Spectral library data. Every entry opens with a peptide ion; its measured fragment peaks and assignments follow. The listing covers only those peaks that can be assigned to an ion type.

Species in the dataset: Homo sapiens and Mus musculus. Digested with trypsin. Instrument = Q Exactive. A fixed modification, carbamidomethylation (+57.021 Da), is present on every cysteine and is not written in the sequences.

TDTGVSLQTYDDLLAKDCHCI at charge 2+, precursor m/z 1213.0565
{217.0820, 15} b2
{292.1321, 14} y2
{298.0966, 16} int CH
{357.1405, 25} b4-H2O
{375.1506, 38} b4
{429.1921, 28} y3
{446.2259, 28} a5
{456.2089, 19} b5-H2O
{474.2198, 40} b5
{543.2404, 19} b6-H2O
{561.2525, 23} b6
{589.2217, 36} y4
{656.3253, 28} b7-H2O
{674.3358, 23} b7
{704.2481, 44} y5
{784.3841, 15} b8-H2O
{802.3969, 15} b8
{832.3433, 64} y6
{903.3804, 91} y7
{932.9352, 15} y15^2+
{976.4485, 39} y16^2+
{1016.4653, 45} y8
{1054.4966, 17} y18^2+
{1105.0184, 36} y19^2+
{1129.5538, 54} y9
{1147.5085, 14} b20^2+
{1204.0527, 36} precursor-H2O^2+
{1244.5803, 46} y10
{1359.6056, 50} y11
{1522.6688, 66} y12
{1623.7177, 100} y13
{1733.7679, 17} y14-H2O
{1734.7513, 51} y14-NH3
{1751.7749, 38} y14
{1836.8970, 15} b17
{1864.8588, 34} y15
{1951.8956, 66} y16
Estimated confidence: confident, 99%

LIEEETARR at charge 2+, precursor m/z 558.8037
{86.0966, 100} imm. L/I
{112.0872, 22} imm. R-NH3
{175.1185, 74} y1
{199.1799, 94} a2
{227.1748, 32} b2
{316.6766, 15} y5^2+
{381.1970, 31} y6^2+
{445.7177, 23} y7^2+
{502.2616, 21} y8^2+
{503.3062, 15} y4
{549.8032, 25} precursor-H2O^2+
{615.3246, 12} y5-NH3
{744.3632, 11} y6-NH3
{873.4014, 44} y7-NH3
{890.4378, 27} y7
{942.4833, 16} b8
Estimated confidence: confident, 99%